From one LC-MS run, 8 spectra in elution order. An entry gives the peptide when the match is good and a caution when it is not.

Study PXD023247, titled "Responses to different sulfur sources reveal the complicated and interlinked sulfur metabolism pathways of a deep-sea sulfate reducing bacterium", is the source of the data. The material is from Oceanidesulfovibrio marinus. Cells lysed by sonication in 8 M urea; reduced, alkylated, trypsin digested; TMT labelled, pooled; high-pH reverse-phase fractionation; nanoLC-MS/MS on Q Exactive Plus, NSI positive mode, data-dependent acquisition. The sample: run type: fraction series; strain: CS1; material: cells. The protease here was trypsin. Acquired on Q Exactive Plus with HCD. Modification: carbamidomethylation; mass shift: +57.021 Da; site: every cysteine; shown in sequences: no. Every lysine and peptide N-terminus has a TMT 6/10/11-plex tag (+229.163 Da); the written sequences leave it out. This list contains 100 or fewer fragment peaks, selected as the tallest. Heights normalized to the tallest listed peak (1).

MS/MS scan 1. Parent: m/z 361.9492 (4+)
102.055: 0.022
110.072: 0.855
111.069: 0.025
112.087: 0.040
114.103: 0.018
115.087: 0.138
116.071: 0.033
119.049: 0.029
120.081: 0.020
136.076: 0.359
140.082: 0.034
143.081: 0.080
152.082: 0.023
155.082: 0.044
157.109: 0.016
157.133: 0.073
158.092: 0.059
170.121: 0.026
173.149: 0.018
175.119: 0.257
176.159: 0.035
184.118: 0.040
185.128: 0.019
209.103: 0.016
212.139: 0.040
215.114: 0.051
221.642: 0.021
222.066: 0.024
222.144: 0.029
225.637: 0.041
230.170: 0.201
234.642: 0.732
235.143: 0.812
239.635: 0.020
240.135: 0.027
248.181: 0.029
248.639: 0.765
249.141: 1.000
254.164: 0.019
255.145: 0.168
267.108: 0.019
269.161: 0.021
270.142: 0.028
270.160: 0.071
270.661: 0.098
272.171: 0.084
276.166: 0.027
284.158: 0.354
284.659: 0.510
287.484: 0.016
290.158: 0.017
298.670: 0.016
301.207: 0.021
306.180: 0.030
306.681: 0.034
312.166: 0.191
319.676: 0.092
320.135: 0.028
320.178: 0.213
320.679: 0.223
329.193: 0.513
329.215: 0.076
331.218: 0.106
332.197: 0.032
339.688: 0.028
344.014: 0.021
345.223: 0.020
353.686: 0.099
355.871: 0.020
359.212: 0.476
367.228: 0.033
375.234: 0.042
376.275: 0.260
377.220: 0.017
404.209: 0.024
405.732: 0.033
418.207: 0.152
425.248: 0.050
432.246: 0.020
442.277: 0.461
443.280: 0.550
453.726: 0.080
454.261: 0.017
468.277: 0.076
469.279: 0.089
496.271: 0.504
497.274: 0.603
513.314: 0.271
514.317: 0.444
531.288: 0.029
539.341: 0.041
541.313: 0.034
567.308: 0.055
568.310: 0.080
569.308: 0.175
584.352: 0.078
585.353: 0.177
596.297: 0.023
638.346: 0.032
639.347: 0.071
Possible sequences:
1. HM[+15.9949]LM[+15.9949]SAALGPR, about even, 60%
Fragment ions: 175.119: y(1) | 272.171: y(2) | 329.193: y(3) | 442.277: y(4) | 221.642: y(4)^2+ | 513.314: y(5) | 584.352: y(6) | 367.228: b(1) | 184.118: b(1)^2+ | 157.109: y(1)-H2O | 158.092: y(1)-NH3 | 255.145: y(2)-NH3 | 312.166: y(3)-NH3 | 425.248: y(4)-NH3 | 110.072: imm H | 112.087: imm R-NH3 | 230.170: tag ion

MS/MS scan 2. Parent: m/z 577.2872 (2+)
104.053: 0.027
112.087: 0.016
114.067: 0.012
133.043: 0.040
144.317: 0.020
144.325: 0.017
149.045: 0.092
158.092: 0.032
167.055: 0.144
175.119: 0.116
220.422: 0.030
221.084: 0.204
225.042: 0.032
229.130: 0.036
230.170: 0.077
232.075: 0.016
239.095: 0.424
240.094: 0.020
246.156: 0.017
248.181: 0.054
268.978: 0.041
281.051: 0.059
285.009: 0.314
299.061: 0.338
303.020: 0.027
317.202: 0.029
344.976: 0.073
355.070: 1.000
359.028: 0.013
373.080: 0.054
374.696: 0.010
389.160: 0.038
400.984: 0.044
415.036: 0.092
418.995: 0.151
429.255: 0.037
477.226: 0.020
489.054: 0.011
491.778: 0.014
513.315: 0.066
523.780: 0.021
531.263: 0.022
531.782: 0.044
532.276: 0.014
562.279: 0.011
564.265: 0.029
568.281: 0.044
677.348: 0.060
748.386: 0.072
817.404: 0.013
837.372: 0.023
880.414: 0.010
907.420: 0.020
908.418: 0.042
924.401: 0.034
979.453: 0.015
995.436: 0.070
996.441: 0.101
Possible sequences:
1. MCARCAR, about even, 45%
Fragment ions: 175.119: y(1) | 246.156: y(2) | 562.279: y(4) | 748.386: b(4) | 374.696: b(4)^2+ | 908.418: b(5) | 979.453: b(6) | 158.092: y(1)-NH3 | 229.130: y(2)-NH3 | 389.160: y(3)-NH3 | 880.414: a(5) | 568.281: precursor-H2O^2+ | 104.053: imm M | 112.087: imm R-NH3 | 133.043: imm C(cam) | 230.170: tag ion

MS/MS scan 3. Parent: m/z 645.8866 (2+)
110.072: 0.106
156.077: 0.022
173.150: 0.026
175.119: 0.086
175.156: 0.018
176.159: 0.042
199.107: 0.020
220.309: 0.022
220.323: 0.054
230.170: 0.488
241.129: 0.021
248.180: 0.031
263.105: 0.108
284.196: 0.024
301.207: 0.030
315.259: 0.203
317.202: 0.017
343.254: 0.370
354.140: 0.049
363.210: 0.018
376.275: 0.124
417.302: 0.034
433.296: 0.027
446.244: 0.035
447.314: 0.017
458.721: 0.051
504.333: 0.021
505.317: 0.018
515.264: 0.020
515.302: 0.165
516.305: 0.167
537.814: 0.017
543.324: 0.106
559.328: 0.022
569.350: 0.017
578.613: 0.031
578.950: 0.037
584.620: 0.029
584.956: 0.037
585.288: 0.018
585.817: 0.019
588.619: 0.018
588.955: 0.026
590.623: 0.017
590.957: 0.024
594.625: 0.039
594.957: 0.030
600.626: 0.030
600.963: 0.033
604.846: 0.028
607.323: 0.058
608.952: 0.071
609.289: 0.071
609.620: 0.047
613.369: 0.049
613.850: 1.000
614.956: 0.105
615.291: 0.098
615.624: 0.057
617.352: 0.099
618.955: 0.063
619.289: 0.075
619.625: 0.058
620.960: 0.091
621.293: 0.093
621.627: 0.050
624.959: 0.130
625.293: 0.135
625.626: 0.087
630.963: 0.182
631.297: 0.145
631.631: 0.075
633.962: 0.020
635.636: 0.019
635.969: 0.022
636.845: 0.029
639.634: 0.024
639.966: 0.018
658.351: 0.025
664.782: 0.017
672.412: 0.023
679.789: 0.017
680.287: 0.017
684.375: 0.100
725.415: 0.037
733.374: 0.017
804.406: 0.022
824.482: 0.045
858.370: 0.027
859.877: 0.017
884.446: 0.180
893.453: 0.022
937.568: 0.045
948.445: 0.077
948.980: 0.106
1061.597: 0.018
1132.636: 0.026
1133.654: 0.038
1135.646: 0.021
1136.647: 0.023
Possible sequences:
1. SELLNEK, more likely than not, 75%
Fragment ions: 376.275: y(1) | 505.317: y(2) | 317.202: b(1) | 446.244: b(2) | 559.328: b(3) | 672.412: b(4) | 230.170: tag ion

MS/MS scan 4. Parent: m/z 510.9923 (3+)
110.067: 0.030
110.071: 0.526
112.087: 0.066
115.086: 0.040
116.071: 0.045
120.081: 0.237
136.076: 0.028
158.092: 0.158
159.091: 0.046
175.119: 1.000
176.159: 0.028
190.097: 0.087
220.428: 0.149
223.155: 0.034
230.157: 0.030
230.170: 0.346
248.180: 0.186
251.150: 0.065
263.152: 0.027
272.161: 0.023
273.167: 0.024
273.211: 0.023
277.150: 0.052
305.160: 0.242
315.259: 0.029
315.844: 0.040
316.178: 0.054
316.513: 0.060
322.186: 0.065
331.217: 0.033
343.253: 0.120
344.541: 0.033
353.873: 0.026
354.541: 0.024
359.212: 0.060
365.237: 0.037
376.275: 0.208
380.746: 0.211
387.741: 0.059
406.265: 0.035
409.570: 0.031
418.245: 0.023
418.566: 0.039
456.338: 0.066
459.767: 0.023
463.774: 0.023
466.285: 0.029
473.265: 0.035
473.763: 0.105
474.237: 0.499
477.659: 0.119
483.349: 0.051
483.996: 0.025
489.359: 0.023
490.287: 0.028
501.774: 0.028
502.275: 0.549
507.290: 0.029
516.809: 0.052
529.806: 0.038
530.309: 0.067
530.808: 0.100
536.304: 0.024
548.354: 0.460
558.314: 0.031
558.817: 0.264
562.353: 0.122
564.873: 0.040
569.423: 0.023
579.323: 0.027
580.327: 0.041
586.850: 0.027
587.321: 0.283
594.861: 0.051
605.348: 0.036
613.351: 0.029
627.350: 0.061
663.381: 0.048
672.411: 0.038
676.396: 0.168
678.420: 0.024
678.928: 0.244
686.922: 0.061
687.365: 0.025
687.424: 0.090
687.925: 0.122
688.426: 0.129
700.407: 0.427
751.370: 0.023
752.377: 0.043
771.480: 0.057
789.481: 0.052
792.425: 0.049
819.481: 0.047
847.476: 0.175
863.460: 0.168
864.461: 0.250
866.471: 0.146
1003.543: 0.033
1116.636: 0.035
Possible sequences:
1. ILLSDKIDR, more likely than not, 65%
Fragment ions: 175.119: y(1) | 380.746: y(4)^2+ | 359.212: y(7)^3+ | 594.861: y(8)^2+ | 343.253: b(1) | 456.338: b(2) | 569.423: b(3) | 771.480: b(5) | 564.873: b(6)^2+ | 678.928: b(8)^2+ | 158.092: y(1)-NH3 | 473.265: y(6)-NH3^2+ | 529.806: y(7)-NH3^2+ | 315.259: a(1) | 112.087: imm R-NH3 | 230.170: tag ion

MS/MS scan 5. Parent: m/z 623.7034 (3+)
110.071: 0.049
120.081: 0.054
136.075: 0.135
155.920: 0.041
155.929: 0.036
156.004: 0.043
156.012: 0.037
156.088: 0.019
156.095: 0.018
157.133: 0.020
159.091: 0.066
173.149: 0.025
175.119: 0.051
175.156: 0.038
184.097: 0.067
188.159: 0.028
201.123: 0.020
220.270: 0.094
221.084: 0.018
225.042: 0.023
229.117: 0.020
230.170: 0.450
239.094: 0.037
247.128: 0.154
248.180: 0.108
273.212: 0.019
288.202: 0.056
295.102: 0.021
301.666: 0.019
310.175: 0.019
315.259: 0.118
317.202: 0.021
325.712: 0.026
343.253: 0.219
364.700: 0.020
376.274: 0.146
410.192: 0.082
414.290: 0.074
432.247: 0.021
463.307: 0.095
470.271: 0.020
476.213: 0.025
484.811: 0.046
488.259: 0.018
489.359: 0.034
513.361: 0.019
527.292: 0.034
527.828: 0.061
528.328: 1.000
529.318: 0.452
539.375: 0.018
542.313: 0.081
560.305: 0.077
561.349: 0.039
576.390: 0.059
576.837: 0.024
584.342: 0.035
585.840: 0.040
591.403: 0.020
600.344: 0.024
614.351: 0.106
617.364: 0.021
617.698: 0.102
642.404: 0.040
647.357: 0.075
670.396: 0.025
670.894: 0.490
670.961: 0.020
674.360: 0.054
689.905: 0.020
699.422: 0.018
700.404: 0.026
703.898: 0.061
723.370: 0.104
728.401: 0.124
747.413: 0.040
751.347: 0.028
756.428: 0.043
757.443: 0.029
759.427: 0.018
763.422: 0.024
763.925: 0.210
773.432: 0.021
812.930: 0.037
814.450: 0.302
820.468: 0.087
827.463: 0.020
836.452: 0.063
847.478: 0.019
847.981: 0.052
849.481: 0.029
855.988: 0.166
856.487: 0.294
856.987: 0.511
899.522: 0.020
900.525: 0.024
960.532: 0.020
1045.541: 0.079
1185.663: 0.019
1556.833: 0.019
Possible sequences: unidentified

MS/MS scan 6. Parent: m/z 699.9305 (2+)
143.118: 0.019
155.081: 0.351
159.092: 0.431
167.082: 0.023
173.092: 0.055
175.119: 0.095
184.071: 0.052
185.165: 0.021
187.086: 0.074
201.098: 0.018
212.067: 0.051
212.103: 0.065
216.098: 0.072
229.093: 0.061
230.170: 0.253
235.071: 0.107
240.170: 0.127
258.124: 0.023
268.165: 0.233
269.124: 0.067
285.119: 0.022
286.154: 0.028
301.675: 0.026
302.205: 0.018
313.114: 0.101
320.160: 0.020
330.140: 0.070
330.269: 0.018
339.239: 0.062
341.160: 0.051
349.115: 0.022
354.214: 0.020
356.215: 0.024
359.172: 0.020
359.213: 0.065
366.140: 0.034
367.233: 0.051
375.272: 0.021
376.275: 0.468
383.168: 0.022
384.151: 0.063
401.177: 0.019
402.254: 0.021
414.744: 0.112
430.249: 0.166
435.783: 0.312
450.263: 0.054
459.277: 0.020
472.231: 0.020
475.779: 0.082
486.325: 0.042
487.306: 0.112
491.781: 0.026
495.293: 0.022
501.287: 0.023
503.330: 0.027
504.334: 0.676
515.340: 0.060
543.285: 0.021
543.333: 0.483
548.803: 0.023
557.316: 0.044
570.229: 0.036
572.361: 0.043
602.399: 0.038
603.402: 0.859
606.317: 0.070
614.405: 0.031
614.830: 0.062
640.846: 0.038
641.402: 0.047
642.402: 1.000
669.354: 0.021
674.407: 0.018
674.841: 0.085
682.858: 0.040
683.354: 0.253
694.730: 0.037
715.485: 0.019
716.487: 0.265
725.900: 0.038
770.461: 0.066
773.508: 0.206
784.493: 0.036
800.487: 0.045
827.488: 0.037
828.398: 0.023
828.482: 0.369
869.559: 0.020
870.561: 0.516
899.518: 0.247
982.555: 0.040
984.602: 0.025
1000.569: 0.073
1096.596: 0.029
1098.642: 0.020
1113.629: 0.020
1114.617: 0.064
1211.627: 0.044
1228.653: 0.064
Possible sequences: unknown
Part of the spectrum fits: EAIVWATNNPGIVQK (3+, m/z 700.07): 376.275: y(1) | 430.249: b(2) | 504.334: y(2) | 543.333: b(3) | 603.402: y(3) | 642.402: b(4) | 716.487: y(4) | 773.508: y(5) | 828.482: b(5) | 870.561: y(6) | 899.518: b(6) | 984.602: y(7) | 1000.569: b(7) | 1098.642: y(8) | 1114.617: b(8) | 1228.653: b(9)

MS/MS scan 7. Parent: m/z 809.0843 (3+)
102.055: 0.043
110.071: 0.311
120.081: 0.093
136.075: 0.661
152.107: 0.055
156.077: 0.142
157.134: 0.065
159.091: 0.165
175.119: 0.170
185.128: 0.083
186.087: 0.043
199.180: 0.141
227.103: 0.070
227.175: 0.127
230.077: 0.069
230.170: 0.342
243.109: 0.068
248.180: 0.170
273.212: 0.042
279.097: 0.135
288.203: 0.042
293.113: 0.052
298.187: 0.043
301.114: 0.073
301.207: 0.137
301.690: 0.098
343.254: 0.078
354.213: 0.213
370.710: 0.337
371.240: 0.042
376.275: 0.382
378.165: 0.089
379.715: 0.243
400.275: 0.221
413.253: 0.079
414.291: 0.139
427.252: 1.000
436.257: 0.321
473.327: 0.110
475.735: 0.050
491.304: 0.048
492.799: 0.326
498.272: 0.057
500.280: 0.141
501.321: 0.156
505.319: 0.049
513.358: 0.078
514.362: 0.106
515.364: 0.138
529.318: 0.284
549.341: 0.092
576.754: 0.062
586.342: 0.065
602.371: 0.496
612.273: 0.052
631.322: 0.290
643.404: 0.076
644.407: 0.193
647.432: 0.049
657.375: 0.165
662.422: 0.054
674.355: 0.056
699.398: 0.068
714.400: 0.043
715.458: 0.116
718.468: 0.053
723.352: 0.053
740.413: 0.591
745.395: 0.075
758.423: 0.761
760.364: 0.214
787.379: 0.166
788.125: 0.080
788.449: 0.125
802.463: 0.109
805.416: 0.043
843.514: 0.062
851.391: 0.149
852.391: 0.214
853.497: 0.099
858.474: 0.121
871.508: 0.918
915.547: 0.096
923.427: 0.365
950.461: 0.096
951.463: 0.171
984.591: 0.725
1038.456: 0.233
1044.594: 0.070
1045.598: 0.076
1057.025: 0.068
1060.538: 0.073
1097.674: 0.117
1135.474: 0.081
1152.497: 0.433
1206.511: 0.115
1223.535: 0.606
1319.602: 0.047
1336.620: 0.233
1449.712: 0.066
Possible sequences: no reliable match

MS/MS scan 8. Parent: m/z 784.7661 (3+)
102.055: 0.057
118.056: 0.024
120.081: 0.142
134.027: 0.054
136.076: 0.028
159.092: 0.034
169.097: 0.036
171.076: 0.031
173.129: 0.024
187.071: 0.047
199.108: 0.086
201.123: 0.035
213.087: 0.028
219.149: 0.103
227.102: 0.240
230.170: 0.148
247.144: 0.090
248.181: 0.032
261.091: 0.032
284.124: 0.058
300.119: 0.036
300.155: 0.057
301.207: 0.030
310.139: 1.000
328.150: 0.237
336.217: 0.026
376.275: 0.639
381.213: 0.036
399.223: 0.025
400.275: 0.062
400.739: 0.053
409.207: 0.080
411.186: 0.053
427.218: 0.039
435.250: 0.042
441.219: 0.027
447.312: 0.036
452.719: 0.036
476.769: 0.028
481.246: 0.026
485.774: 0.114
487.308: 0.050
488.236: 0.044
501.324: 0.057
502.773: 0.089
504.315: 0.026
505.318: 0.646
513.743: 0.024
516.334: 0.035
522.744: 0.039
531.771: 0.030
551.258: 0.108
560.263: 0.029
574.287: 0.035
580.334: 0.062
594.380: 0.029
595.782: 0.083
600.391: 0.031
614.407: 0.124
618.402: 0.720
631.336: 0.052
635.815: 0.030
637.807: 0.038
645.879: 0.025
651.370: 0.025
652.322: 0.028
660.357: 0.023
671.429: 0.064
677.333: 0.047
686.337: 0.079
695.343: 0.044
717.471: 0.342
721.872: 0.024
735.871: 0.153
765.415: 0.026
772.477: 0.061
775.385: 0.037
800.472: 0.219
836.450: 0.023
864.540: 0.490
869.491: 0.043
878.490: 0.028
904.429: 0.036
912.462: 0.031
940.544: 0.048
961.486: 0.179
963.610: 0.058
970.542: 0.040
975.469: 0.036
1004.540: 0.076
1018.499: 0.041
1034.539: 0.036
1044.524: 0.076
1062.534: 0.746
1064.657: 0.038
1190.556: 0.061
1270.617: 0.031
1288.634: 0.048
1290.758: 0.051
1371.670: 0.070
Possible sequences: not identified
Part of the spectrum fits: ALDMDEASGALISSVMEGEPAANAGM[+15.9949]K (4+, m/z 785.64): 376.275: y(1) | 580.334: y(3) | 651.370: y(4) | 660.357: b(4) | 765.415: y(5) | 775.385: b(5) | 836.450: y(6) | 904.429: b(6) | 975.469: b(7) | 1004.540: y(8) | 1190.556: b(10)